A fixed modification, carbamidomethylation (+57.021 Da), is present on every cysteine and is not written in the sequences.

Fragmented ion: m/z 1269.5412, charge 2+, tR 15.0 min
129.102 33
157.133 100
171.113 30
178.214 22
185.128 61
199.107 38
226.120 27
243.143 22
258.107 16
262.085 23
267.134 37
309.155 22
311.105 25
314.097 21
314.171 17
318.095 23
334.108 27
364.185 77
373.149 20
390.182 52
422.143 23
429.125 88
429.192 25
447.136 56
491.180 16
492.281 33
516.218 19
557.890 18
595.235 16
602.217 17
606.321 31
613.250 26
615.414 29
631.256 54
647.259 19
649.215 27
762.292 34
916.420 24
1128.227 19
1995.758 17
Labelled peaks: 267.134 [y2], 364.185 [y3], 492.281 [y4], 606.321 [y5], 916.420 [y7], 185.128 [b2], 314.171 [b3], 429.192 [b4], 631.256 [b6], 762.292 [b7], 613.250 [b6-H2O], 157.133 [a2], 171.113 [internal PT-CO], 199.107 [internal PT], 243.143 [internal NK], 258.107 [internal QE], 262.085 [internal M[Oxidation]N], 311.105 [internal YM[Oxidation]], 334.108 [internal SDM], 390.182 [internal M[Oxidation]NK], 447.136 [internal EDSD], 491.180 [internal ETME]
Top hit: AIEDSDMLQETMEEYM[Oxidation]NKPTF
Assignment confidence: 0.98
PTMs: oxidation on M16
Chemical formula: C107H164N24O41S3
Theoretical neutral mass: 2537.0648 Da
Precursor mass error: +1.2 ppm
Order not fixed by the main ion series: A1-I2, S5-D6, L8-E14, Y15-M16, T20-F21

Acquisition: The peptides come from proteins digested with trypsin. Source instrument: Orbitrap Fusion Lumos.